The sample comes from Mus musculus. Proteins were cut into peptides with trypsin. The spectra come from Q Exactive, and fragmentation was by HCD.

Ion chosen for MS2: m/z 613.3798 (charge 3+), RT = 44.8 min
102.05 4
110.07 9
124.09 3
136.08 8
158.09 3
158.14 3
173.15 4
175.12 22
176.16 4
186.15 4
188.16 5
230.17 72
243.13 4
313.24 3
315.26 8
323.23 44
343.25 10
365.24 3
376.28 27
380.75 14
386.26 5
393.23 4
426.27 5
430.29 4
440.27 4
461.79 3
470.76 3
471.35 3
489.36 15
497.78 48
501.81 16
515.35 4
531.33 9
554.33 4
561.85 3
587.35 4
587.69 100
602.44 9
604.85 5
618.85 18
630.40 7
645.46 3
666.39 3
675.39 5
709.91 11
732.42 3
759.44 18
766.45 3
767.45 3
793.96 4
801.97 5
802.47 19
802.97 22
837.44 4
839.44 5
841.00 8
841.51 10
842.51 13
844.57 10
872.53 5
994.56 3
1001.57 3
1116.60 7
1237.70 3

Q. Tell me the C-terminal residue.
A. Lysine, written K.

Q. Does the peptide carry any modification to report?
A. Yes, a TMT 6/10/11-plex tag on the N-terminus, a TMT 6/10/11-plex tag on K2, deamidation on Q6 and a TMT 6/10/11-plex tag on K9.

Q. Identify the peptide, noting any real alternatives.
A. [TMT6plex]-YK[TMT6plex]EDLQ[Deamidated]ILK[TMT6plex] - 99%

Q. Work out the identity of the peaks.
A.
immonium E	102.05
immonium Y	136.08
whole tag	230.17
a1	365.24
y1	376.28
b1	393.23
b3^2	440.27
y2-18	471.35
y2	489.36
b4^2	497.78
b5^2	554.33
y3	602.44
b6^2	618.85
b7-18^2	666.39
b7^2	675.39
y5	844.57
b4	994.56

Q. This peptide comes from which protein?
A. Nebulin (Neb, A0A571BF58), residues 5815 to 5823.

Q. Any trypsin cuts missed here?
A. 1 found, after K2.

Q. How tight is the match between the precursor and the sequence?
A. The calculated m/z is 613.3796, so the error is +0.3 ppm.

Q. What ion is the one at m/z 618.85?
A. It is b6^2 at m/z 618.85: the first 6 residues (YKEDLQ), charge 2+.